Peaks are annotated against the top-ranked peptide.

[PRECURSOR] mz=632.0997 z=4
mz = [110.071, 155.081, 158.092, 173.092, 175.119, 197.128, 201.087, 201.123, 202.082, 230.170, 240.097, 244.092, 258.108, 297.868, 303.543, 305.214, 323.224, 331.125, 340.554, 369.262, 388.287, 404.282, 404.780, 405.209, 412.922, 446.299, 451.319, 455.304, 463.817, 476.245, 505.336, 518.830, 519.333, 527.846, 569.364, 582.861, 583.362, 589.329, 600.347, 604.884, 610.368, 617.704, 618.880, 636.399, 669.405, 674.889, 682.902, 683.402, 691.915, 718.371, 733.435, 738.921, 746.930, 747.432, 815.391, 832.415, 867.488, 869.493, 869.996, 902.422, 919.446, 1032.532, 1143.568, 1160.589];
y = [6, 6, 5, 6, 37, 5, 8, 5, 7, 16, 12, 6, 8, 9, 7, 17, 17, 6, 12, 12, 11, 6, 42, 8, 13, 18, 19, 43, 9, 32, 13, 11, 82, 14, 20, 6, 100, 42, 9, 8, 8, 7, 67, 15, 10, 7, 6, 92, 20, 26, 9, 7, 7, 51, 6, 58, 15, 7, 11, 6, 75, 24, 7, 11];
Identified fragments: 175.119 is y1, 405.209 is y3, 476.245 is y4, 589.329 is y5, 718.371 is y6, 832.415 is y7, 919.446 is y8, 1032.532 is y9, 1160.589 is y10, 369.262 is b1 2+, 404.780 is b2 2+, 455.304 is b3 2+, 519.333 is b4 2+, 583.362 is b5 2+, 618.880 is b6 2+, 683.402 is b7 2+, 747.432 is b8 2+, 158.092 is y1-NH3, 815.391 is y7-NH3, 902.422 is y8-NH3, 1143.568 is y10-NH3, 446.299 is b3-H2O 2+, 610.368 is b6-NH3 2+, 674.889 is b7-NH3 2+, 738.921 is b8-NH3 2+, 155.081 is internal AT-H2O, 173.092 is internal AT, 201.087 is internal AE, 201.123 is internal LS, 202.082 is internal SN, 240.097 is internal EQ-H2O, 244.092 is internal NE, 258.108 is internal EQ, 331.125 is internal SNE, 305.214 is cleaved tag
Matches:
  (+304.21)-K(+304.21)ATQQAEQLSNELATER	0.99
Mods: a TMTpro tag on the N-terminus and a TMTpro tag on K1; Formula: C94[13C]14H183N27[15N]4O37; Calculated monoisotopic mass: 2524.3742 Da; Error: -1.8 ppm; Intensity explained: 75%; Bond coverage: 15 of 16; Order not fixed by the main ion series: T15-E16

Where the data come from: Origin (species): Homo sapiens. Enzyme used for proteolysis: trypsin. MS2 spectra: HCD, acquired on Orbitrap Exploris 480.